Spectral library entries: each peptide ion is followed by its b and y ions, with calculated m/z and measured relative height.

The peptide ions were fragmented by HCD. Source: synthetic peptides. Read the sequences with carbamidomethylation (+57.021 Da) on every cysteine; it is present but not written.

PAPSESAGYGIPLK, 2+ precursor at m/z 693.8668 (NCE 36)
147.113(21.0) <y1>;169.097(23.0) <b2>;260.197(11.0) <y2>;266.150(1.0) <b3>;353.182(1.0) <b4>;
357.250(100.0) <y3>;470.334(4.0) <y4>;482.225(2.0) <b5>;527.355(9.0) <y5>;609.822(9.0) <y12++>;
690.419(4.0) <y6>;697.315(1.0) <b8>;747.440(14.0) <y7>;818.477(9.0) <y8>;905.509(16.0) <y9>;
917.400(2.0) <b10>;1034.552(11.0) <y10>;1121.584(21.0) <y11>;1218.636(10.0) <y12>;1289.674(1.0) <y13>

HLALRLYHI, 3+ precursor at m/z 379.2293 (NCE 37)
132.102(31.0) <y1>;251.150(90.0) <b2>;269.161(30.0) <y2>;296.190(100.0) <b5++>;322.187(19.0) <b3>;
352.732(17.0) <b6++>;432.224(4.0) <y3>;434.264(8.0) <b7++>;435.271(14.0) <b4>;443.269(6.0) <y7++>;
591.373(34.0) <b5>;701.409(5.0) <y5>;704.457(19.0) <b6>;814.493(4.0) <y6>;867.520(16.0) <b7>;
885.531(12.0) <y7>

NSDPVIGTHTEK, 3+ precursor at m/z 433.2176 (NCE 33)
147.113(17.0) <y1>;202.082(35.0) <b2>;257.635(7.0) <y4++>;276.155(5.0) <y2>;308.158(2.0) <y5++>;
317.109(9.0) <b3>;336.669(20.0) <y6++>;377.203(20.0) <y3>;393.211(24.0) <y7++>;414.162(4.0) <b4>;
442.745(10.0) <y8++>;491.272(48.0) <y9++>;513.230(3.0) <b5>;514.262(18.0) <y4>;548.785(2.0) <y10++>;
592.301(1.0) <y11++>;615.310(12.0) <y5>;672.331(100.0) <y6>;785.415(100.0) <y7>;884.484(24.0) <y8>;
981.536(4.0) <y9>

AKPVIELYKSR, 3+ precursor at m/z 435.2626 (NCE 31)
175.119(4.0) <y1>;200.139(23.0) <b2>;262.151(6.0) <y2>;277.158(2.0) <y4++>;333.700(3.0) <y5++>;
390.246(10.0) <y3>;398.222(4.0) <y6++>;454.764(25.0) <y7++>;504.298(13.0) <y8++>;552.824(100.0) <y9++>;
666.393(22.0) <y5>;795.436(36.0) <y6>;908.520(57.0) <y7>;1007.588(10.0) <y8>

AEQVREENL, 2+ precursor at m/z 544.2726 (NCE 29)
132.102(16.7) <y1>;201.087(72.2) <b2>;246.145(20.0) <y2>;329.146(31.1) <b3>;584.315(15.6) <b5>;
660.331(42.2) <y5>;713.358(13.3) <b6>;759.400(46.7) <y6>;842.400(56.7) <b7>;887.458(100.0) <y7>;
956.443(52.2) <b8>

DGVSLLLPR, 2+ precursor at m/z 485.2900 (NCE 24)
173.056(6.0) <b2>;175.119(1.0) <y1>;272.124(20.0) <b3>;272.172(18.0) <y2>;349.732(2.0) <y6++>;
359.156(7.0) <b4>;385.256(25.0) <y3>;399.266(1.0) <y7++>;472.240(4.0) <b5>;498.340(48.0) <y4>;
585.324(4.0) <b6>;611.424(22.0) <y5>;698.456(100.0) <y6>;797.524(2.0) <y7>

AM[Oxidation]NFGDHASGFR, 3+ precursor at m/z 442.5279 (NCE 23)
175.119(1.0) <y1>;219.080(14.0) <b2>;333.123(3.0) <b3>;337.672(5.0) <y6++>;379.209(2.0) <y3>;
395.153(3.0) <b7++>;423.696(21.0) <y8++>;430.671(2.0) <b8++>;466.241(11.0) <y4>;480.191(1.0) <b4>;
497.230(22.0) <y9++>;537.213(2.0) <b5>;537.278(8.0) <y5>;554.252(100.0) <y10++>;627.770(14.0) <y11++>;
674.337(2.0) <y6>;846.385(6.0) <y8>

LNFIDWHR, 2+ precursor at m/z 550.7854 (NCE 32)
175.119(31.0) <y1>;228.134(84.0) <b2>;307.146(2.0) <y4++>;312.178(16.0) <y2>;363.688(5.0) <y5++>;
375.203(25.0) <b3>;437.222(15.0) <y6++>;494.243(13.0) <y7++>;498.257(59.0) <y3>;613.284(100.0) <y4>;
726.368(74.0) <y5>;873.437(82.0) <y6>;987.480(28.0) <y7>

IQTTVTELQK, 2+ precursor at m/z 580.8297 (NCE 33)
147.113(15.0) <y1>;242.150(78.0) <b2>;275.171(25.0) <y2>;343.198(9.0) <b3>;388.255(38.0) <y3>;
444.245(2.0) <b4>;517.298(23.0) <y4>;543.314(1.0) <b5>;618.346(66.0) <y5>;717.414(29.0) <y6>;
773.404(4.0) <b7>;818.462(32.0) <y7>;919.509(100.0) <y8>;1047.568(7.0) <y9>

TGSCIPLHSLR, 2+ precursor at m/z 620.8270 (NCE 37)
159.076(11.0) <b2>;175.119(14.0) <y1>;246.108(5.0) <b3>;288.203(2.0) <y2>;361.719(5.0) <y6++>;
375.235(6.0) <y3>;406.139(7.0) <b4>;418.261(3.0) <y7++>;512.294(8.0) <y4>;519.223(2.0) <b5>;
625.378(5.0) <y5>;722.431(100.0) <y6>;835.515(13.0) <y7>;995.545(6.0) <y8>;1082.578(3.0) <y9>

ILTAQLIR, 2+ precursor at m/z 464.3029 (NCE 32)
175.119(7.0) <y1>;227.175(12.0) <b2>;288.203(3.0) <y2>;328.223(2.0) <b3>;399.260(2.0) <b4>;
401.287(5.0) <y3>;529.346(12.0) <y4>;600.383(19.0) <y5>;701.430(100.0) <y6>;814.515(21.0) <y7>

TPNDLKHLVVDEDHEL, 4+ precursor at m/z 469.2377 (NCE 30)
132.102(30.0) <y1>;199.108(14.0) <b2>;340.194(4.0) <b9+++>;379.154(4.0) <y6++>;398.203(28.0) <y3>;
403.711(25.0) <b7++>;428.178(29.0) <b4>;460.253(100.0) <b8++>;509.788(60.0) <b9++>;513.230(29.0) <y4>;
538.602(5.0) <b14+++>;541.262(6.0) <b5>;559.322(6.0) <b10++>;591.632(26.0) <y15+++>;616.835(8.0) <b11++>;
642.273(26.0) <y5>;738.870(5.0) <b13++>;757.300(77.0) <y6>;781.396(5.0) <y13++>;806.416(7.0) <b7>;
856.368(44.0) <y7>;955.437(8.0) <y8>

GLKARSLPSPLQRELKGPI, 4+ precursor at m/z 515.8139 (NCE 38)
132.102(15.0) <y1>;171.113(15.0) <b2>;229.155(100.0) <y2>;263.677(8.0) <b5++>;264.181(2.0) <y5++>;
286.176(41.0) <y3>;299.208(2.0) <b3>;307.193(8.0) <b6++>;363.735(13.0) <b7++>;370.245(2.0) <b4>;
384.236(5.0) <y10+++>;412.261(6.0) <b8++>;414.271(11.0) <y4>;445.598(5.0) <y12+++>;455.777(11.0) <b9++>;
470.782(4.0) <y8++>;483.293(3.0) <y13+++>;504.303(7.0) <b10++>;511.967(3.0) <b14+++>;512.303(3.0) <y14+++>;
526.346(4.0) <b5>;527.324(7.0) <y9++>;549.662(1.0) <b15+++>;560.846(2.0) <b11++>;564.337(2.0) <y15+++>;
575.851(45.0) <y10++>;588.016(28.0) <y16+++>;592.360(2.0) <b16+++>;611.367(16.0) <b17+++>;613.378(9.0) <b6>;
619.367(20.0) <y11++>;630.714(41.0) <y17+++>;656.398(4.0) <y6>;667.893(16.0) <y12++>;668.409(13.0) <y18+++>;
726.462(18.0) <b7>;767.447(10.0) <b14++>;767.951(8.0) <y14++>;812.499(3.0) <y7>;823.989(4.0) <b15++>;
888.036(2.0) <b16++>;910.547(3.0) <b9>;940.557(6.0) <y8>;1053.641(4.0) <y9>;1150.694(8.0) <y10>;
1237.726(2.0) <y11>

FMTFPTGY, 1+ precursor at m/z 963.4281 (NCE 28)
182.081(2.0) <y1>;239.103(2.0) <y2>;279.116(11.0) <b2>;340.150(8.0) <y3>;380.164(15.0) <b3>;
437.203(100.0) <y4>;527.232(1.0) <b4>;584.271(10.0) <y5>